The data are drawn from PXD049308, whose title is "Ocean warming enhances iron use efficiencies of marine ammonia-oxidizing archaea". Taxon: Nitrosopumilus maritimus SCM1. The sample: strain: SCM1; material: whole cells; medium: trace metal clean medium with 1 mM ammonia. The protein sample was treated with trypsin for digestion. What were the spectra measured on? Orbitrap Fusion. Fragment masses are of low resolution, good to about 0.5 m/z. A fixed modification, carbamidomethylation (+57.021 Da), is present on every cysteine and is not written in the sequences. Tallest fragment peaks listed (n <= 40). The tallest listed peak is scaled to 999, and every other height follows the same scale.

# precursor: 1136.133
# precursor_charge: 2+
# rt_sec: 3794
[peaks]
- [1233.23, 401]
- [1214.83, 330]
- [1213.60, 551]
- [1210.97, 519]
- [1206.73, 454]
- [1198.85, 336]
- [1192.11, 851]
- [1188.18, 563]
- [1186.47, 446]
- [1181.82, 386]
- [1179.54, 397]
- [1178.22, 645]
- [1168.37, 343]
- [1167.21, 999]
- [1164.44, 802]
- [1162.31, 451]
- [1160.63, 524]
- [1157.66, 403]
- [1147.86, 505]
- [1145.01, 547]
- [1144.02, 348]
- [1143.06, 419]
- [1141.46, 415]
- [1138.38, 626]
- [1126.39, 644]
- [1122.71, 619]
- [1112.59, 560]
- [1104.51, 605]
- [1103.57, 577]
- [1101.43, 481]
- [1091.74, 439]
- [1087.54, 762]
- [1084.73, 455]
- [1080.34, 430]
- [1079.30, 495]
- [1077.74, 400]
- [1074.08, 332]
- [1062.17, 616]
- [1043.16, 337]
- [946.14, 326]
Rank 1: QSLQTGETLVLQGTLVSLVER, probability 0.60
Precursor neutral mass: 2270.251 Da
Fragment ions: {"1101.43": "y10+"}